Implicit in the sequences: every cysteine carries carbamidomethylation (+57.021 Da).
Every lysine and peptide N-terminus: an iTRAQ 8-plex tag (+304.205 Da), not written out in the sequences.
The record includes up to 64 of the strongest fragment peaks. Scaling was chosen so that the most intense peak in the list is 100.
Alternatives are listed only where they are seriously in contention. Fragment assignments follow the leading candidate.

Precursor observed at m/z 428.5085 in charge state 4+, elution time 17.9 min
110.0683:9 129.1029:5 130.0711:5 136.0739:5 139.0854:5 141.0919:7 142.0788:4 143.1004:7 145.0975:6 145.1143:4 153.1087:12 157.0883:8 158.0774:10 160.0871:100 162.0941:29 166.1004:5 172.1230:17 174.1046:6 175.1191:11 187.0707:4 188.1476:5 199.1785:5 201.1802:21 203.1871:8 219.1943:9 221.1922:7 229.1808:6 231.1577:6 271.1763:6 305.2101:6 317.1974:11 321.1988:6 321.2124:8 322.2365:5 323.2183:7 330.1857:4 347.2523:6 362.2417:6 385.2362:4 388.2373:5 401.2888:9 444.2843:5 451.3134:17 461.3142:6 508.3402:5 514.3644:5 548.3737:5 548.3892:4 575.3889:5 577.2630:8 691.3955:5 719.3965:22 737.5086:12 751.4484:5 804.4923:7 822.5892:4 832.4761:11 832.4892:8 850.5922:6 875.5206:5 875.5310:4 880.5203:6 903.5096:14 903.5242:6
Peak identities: 451.3134: y1 +K | 548.3737: y2 +P | 461.3142: b1 +R | 231.1577: b1(2+) | 719.3965: b3 +EE | 832.4892: b4 +L | 903.5242: b5 +A | 691.3955: a3 | 804.4923: a4 | 875.5310: a5 | 136.0739: imm. Y | 305.2101: tag ion
Sequences that fit:
#1 REELAPYPK: 0.90
Mods: only the fixed ones; Chemical formula: C64[13C]14H127N19[15N]2O21; Calculated mass: 1709.9926 Da; Error: +7.2 ppm; Backbone bonds with an ion: 6 of 8; Organism: Mus musculus; Measured neutral mass: 1710.005 Da; Order not fixed by the main ion series: P6-Y7

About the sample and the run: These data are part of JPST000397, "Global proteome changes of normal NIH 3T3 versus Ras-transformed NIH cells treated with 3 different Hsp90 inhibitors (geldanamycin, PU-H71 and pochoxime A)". The sample analysed here came from Mus musculus. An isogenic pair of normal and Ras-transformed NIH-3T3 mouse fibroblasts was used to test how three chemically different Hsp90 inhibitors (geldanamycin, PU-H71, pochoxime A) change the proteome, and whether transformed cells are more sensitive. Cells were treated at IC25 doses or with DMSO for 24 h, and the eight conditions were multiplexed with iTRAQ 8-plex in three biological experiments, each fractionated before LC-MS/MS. Experimental condition: material: cultured fibroblast cells; time: 24 h treatment; medium: DMEM with 10% fetal bovine serum; mixed in run: normal NIH-3T3 and Ras-transformed NIH-3T3 cells treated with vehicle (DMSO), geldanamycin, PU-H71 or pochoxime A. Digested with trypsin. Tandem mass spectra were obtained on TripleTOF 5600.